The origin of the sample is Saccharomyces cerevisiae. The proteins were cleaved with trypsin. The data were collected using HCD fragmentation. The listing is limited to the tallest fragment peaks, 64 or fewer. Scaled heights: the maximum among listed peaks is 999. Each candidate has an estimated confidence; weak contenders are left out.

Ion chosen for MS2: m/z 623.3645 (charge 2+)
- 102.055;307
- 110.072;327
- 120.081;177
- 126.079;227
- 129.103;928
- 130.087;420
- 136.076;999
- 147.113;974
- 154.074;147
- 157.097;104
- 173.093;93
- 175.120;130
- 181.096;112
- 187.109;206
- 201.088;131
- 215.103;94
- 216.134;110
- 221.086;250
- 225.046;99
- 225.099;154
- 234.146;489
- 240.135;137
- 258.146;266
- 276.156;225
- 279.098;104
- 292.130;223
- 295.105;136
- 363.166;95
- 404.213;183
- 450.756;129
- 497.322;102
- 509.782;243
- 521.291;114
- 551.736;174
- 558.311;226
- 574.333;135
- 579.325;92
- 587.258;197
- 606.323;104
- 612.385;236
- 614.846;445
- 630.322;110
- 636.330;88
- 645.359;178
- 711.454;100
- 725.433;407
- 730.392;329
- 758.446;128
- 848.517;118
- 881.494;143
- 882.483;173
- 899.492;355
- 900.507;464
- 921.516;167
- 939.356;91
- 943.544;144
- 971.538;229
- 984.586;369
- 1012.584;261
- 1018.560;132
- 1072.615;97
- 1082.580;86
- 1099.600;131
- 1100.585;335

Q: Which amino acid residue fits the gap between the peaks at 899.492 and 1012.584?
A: The difference is 113.092, which corresponds to leucine or isoleucine (L/I), residue mass 113.084.

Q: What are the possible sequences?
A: RLNIIDSSISK (99%)

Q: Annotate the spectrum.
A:
m/z 129.103: y_1-H2O
m/z 130.087: y_1-NH3
m/z 147.113: y_1
m/z 216.134: y_2-H2O
m/z 234.146: y_2
m/z 497.322: b_4
m/z 521.291: y_5
m/z 614.846: prec-NH3^2
m/z 725.433: b_6
m/z 881.494: b_8-H2O
m/z 899.492: b_8
m/z 984.586: a_9
m/z 1012.584: b_9
m/z 1082.580: b_10-NH3